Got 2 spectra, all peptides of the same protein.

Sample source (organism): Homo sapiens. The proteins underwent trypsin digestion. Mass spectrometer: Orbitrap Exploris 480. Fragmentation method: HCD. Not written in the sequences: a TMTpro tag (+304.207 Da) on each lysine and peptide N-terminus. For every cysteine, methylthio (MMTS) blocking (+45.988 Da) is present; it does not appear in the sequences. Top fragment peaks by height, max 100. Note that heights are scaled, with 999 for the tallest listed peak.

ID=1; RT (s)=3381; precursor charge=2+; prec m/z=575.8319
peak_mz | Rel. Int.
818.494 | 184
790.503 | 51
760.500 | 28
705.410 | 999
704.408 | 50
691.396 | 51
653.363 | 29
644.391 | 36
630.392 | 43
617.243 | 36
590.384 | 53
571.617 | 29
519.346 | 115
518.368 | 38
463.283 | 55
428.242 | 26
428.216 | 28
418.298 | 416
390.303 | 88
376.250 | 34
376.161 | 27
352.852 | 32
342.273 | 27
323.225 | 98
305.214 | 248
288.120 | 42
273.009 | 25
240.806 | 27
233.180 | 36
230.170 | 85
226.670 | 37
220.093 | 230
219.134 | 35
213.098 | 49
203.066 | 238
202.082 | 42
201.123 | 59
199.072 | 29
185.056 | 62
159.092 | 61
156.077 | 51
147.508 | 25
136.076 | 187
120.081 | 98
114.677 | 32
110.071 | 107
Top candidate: ITADLLSN
Probability: 0.98
Fragment matches: 201.123 (LS internal), 202.082 (y2-H2O), 203.066 (y2-NH3), 220.093 (y2), 288.120 (TAD internal), 305.214 (intact tag), 390.303 (a1), 418.298 (b1), 519.346 (b2), 590.384 (b3), 705.410 (b4), 790.503 (a5), 818.494 (b5)

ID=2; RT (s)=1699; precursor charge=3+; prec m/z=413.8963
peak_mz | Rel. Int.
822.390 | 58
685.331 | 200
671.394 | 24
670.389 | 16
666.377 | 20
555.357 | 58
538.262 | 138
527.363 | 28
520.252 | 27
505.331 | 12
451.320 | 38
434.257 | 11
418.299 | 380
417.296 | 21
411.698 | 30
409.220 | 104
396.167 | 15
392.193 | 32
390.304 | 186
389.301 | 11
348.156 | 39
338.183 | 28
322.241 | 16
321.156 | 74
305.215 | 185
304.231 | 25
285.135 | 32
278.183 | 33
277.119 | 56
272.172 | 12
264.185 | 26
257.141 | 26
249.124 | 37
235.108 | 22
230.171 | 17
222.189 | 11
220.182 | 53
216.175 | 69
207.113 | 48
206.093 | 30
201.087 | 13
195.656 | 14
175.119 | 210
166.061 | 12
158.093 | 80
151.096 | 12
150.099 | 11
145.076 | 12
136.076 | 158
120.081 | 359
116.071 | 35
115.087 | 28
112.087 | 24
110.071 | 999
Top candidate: IHFEAYR
Probability: 0.99
Fragment matches: 110.071 (imm H), 112.087 (imm R-NH3), 120.081 (imm F), 136.076 (imm Y), 158.093 (y1-NH3), 175.119 (y1), 201.087 (EA internal), 207.113 (AY-CO internal), 235.108 (AY internal), 249.124 (FE-CO internal), 257.141 (HF-CO internal), 277.119 (FE internal), 278.183 (b2++), 285.135 (HF internal), 305.215 (intact tag), 321.156 (y2-NH3), 338.183 (y2), 348.156 (FEA internal), 390.304 (a1), 392.193 (y3-NH3), 409.220 (y3), 411.698 (y6++), 418.299 (b1), 520.252 (y4-H2O), 527.363 (a2), 538.262 (y4), 555.357 (b2), 685.331 (y5), 822.390 (y6)

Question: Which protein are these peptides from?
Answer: Septin-9 (SEPTIN9, Q9UHD8).

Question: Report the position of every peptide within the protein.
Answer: ITADLLSN (461-468), IHFEAYR (555-561).

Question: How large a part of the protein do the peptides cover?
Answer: The sequence coverage is 15 of 586 residues, equal to 3%.